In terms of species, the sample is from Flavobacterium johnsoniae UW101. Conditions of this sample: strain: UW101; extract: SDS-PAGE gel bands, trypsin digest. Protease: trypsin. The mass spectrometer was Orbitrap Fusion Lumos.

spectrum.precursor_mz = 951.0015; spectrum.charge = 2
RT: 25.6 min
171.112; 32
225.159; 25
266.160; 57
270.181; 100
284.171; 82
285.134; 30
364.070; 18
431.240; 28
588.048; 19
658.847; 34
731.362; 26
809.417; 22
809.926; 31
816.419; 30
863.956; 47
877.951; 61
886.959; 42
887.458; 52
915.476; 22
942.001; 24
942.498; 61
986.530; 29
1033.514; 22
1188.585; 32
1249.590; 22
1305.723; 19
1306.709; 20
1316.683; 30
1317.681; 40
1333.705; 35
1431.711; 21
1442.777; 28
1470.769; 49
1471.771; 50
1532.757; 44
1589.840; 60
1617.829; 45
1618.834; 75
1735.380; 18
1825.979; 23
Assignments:
- y2+ +HK, 284.171
- y3+ +F, 431.240
- y5+ +YH, 731.362
- y7+ +RV, 986.530
- y9+ +SD, 1188.585
- y10+ +K, 1316.683
- y10++, 658.847
- y11+ +D, 1431.711
- y12+ +T, 1532.757
- y13++ +V, 816.419
- b2+ +GL, 171.112
- b3+ +V, 270.181
- b9+, 915.476
- b12+ +RVY, 1333.705
- b13+ +H, 1470.769
- b14+ +F, 1617.829
- b14++, 809.417
- b15++ +H, 877.951
- y2-H2O+, 266.160
- y15-H2O+, 1825.979
- a13+, 1442.777
- a14+, 1589.840
- precursor-H2O++, 942.001
- precursor-NH3++, 942.498
- internal HF, 285.134
- b14++ iso1, 809.926
- y10+ iso1, 1317.681
- b13+ iso1, 1471.771
- b14+ iso1, 1618.834
Assignment: GLVVTDKSDRVYHFHK
Assignment confidence: confident
Molecular formula: C86H133N25O24 | Calculated mass: 1899.9955 Da | Error: -3.7 ppm | Matched intensity: 80% | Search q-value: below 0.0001 | Protein's organism: Flavobacterium johnsoniae | Residues the ladder does not order: G1-L2, S8-D9, R10-V11